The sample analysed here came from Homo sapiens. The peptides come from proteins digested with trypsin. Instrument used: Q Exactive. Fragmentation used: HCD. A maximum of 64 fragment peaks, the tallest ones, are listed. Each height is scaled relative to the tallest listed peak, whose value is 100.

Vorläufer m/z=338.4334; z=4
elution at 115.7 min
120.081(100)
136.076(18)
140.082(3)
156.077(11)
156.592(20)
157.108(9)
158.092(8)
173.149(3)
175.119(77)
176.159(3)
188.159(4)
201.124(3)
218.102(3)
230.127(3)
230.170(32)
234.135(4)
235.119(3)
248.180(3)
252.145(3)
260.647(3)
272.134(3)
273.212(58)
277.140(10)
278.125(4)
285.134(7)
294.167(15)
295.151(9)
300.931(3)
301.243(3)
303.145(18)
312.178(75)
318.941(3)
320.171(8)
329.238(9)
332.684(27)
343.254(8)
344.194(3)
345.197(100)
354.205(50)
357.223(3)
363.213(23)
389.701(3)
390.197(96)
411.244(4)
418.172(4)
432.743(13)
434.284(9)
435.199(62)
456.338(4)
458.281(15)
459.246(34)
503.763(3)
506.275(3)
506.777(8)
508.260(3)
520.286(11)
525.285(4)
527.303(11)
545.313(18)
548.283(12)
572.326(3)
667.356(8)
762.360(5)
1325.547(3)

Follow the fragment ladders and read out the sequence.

Precursor neutral mass is 1349.704 Da (m/z 338.4334, charge state 4+).

Series: y; read from: C-terminus; start: water plus a proton (19.018):
y1 175.119: +156.101 = R
y2 312.178: +137.059 = H
y3 459.246: +147.068 = F
y4 572.326: +113.080 = L/I
Whole peptide (MH+) minus the last y ion: 778.39 = an open gap

b-ion ladder, read starting at the N-terminus, from a single proton (1.007):
b1 345.197: +344.190 = D with the terminal +229.16
b2 508.260: +163.063 = Y

Given the precursor mass, the b ion at 508.260 and the y ion at 572.326 break bonds that are 271.13 apart: maybe D + R; order not shown

The steps fix (+229.16)-DY<271.13>LFHR, where a mass stands for residues that they leave open. L = Leu or Ile.

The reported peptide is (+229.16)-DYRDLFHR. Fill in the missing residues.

Gap 271.13 -> RD (271.128)
Whole peptide: calculated 1349.704 Da, measured 1349.704.

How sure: secure
What each peak is: 175.12 [y1], 312.18 [y2], 156.59 [y2^2+], 459.25 [y3], 230.13 [y3^2+], 572.33 [y4], 503.76 [y7^2+], 345.20 [b1], 508.26 [b2], 332.68 [b3^2+], 390.20 [b4^2+], 157.11 [y1-H2O], 158.09 [y1-NH3], 294.17 [y2-H2O], 295.15 [y2-NH3], 762.36 [b4-NH3], 272.13 [int. RD], 285.13 [int. FH], 320.17 [int. YR], 435.20 [int. YRD], 548.28 [int. YRDL], 120.08 [Imm-F], 136.08 [Imm-Y], 230.17 [tag ion]